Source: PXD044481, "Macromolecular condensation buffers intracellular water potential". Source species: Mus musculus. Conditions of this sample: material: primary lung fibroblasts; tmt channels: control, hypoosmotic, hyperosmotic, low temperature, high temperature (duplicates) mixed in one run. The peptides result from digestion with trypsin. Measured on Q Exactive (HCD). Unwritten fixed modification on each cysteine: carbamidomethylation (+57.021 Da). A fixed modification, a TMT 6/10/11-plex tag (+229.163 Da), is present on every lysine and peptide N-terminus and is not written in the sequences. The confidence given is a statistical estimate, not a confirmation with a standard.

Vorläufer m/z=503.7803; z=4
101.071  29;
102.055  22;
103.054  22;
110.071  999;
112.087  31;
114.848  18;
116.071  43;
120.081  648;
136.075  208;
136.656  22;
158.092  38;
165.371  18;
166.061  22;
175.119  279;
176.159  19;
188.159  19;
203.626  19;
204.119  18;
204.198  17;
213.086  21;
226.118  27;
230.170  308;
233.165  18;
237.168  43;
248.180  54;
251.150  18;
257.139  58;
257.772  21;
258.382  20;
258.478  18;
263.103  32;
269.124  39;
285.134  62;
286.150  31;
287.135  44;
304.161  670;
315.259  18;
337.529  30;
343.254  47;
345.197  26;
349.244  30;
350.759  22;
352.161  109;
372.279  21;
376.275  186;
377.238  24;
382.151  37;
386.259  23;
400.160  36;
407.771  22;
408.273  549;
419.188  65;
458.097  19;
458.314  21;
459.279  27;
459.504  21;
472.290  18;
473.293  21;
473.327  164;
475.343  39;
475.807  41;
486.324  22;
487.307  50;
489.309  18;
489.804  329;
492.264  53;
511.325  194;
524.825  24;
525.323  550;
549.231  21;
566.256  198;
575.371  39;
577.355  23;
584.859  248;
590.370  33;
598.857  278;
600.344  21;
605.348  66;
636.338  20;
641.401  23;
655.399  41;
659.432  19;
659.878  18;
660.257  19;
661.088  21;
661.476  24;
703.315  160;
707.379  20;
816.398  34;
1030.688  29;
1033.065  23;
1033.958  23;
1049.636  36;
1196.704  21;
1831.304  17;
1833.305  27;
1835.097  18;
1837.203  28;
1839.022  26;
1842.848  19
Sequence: LKDYAFIHFDER (0.99)
Mods: only the fixed ones
Precursor error: -0.6 ppm
Share of listed intensity explained: 71%
Backbone bonds with an ion: 11 of 11
Observed mass: 2011.092 Da
Order not fixed by the main ion series: none
Peak annotations: 102.06 [imm(E)], 110.07 [imm(H)], 112.09 [imm(R-NH3)], 120.08 [imm(F)], 136.08 [imm(Y)], 158.09 [y1-NH3], 175.12 [y1], 230.17 [cleaved tag], 251.15 [int. IH], 257.14 [int. HF-CO], 263.10 [int. FD], 285.13 [int. HF], 286.15 [y2-H2O], 287.14 [y2-NH3], 304.16 [y2], 315.26 [a1], 343.25 [b1], 350.76 [b2++], 352.16 [y5++], 400.16 [int. HFD], 408.27 [b3++], 419.19 [y3], 473.29 [int. KD], 489.80 [b4++], 525.32 [b5++], 549.23 [y4-NH3], 566.26 [y4], 598.86 [b6++], 655.40 [b7++], 703.32 [y5], 816.40 [y6], 1049.64 [b5], 1196.70 [b6]